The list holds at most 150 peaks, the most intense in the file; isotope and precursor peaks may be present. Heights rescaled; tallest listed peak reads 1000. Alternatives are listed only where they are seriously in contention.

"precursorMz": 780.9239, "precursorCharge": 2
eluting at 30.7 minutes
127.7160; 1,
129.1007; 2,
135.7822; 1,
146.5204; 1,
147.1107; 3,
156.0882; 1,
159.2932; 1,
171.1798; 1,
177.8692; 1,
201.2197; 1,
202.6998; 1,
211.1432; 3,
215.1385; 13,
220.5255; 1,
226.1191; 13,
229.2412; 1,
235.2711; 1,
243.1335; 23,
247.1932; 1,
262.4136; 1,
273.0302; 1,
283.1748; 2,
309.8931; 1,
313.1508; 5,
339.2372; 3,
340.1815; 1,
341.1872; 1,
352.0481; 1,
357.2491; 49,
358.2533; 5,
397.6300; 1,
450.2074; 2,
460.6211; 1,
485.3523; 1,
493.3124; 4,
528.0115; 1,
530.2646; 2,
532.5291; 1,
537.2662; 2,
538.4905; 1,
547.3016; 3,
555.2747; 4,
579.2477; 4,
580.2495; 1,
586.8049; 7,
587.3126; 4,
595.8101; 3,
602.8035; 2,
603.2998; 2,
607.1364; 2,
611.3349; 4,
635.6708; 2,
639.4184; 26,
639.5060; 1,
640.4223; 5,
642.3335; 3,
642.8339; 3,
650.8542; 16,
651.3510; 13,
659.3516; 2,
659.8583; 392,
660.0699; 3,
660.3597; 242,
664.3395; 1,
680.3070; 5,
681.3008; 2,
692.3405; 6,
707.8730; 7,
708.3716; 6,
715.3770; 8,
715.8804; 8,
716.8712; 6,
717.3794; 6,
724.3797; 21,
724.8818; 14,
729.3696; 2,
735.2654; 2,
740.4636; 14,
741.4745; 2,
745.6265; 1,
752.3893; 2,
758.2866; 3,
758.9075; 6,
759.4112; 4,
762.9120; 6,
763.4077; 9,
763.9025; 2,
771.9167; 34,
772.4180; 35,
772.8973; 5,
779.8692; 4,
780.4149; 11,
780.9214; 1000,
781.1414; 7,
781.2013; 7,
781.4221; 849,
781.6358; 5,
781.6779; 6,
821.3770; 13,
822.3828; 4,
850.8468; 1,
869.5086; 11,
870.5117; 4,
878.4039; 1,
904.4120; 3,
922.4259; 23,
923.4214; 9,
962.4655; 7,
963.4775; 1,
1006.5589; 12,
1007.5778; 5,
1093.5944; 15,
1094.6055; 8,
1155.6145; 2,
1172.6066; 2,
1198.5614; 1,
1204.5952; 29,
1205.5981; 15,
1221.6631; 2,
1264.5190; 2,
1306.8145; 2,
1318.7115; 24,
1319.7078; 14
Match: IEPQSHETPGKPLK (confidence 0.99)
PTMs: none; Chemical formula: C69H113N19O22; Monoisotopic mass: 1559.8308 Da; Precursor mass error: +1.6 ppm; Matched intensity: 94%; Protein's organism: Schizosaccharomyces pombe; Neutral mass: 1559.833 Da; Termini: one end was not made by the enzyme
Explained peaks: 147.1107 (y1 +K), 357.2491 (y3 +PL), 639.4184 (y6 +PGK), 740.4636 (y7 +T), 869.5086 (y8 +E), 1006.5589 (y9 +H), 1093.5944 (y10 +S), 547.3016 (y10 2+), 1221.6631 (y11 +Q), 611.3349 (y11 2+), 1318.7115 (y12 +P), 659.8583 (y12 2+), 724.3797 (y13 2+ +E), 243.1335 (b2 +IE), 555.2747 (b5 +PQS), 692.3405 (b6 +H), 821.3770 (b7 +E), 922.4259 (b8 +T), 1204.5952 (b11 +PGK), 602.8035 (b11 2+), 707.8730 (b13 2+ +PL), 129.1007 (y1-H2O), 339.2372 (y3-H2O), 650.8542 (y12-H2O 2+), 715.3770 (y13-H2O 2+), 537.2662 (b5-H2O), 904.4120 (b8-H2O), 215.1385 (a2), 664.3395 (a6), 771.9167 (prec-H2O 2+), 780.9214 (prec 2+), 211.1432 (internal-PL), 226.1191 (internal-PQ), 283.1748 (internal-PGK), 313.1508 (internal-PQS), 450.2074 (internal-PQSH), 493.3124 (internal-PGKPL), 579.2477 (internal-PQSHE), 358.2533 (y3 13C), 580.2495 (internal-PQSHE 13C), 603.2998 (b11 2+ 13C), 640.4223 (y6 13C), 651.3510 (y12-H2O 2+ 13C), 660.3597 (y12 2+ 13C), 708.3716 (b13 2+ 13C), 715.8804 (y13-H2O 2+ 13C), 724.8818 (y13 2+ 13C), 772.4180 (prec-H2O 2+ 13C), 781.4221 (prec 2+ 13C), 822.3828 (b7 13C), 870.5117 (y8 13C), 923.4214 (b8 13C), 1094.6055 (y10 13C), 1205.5981 (b11 13C), 1319.7078 (y12 13C)

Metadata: Source species: Schizosaccharomyces pombe. Recorded for this sample: strain: h- cwf28-TAP::KanMX4; genotype: Cwf28 C-terminally TAP-tagged; material: tandem affinity purification eluate from cells; treatment: bait: Cwf28-TAP; medium: YE + 5S, 32 °C; extract: tandem affinity purification, tryptic digest. Protease used: trypsin. For these measurements the instrument was LTQ Orbitrap Elite and fragmentation was done by HCD.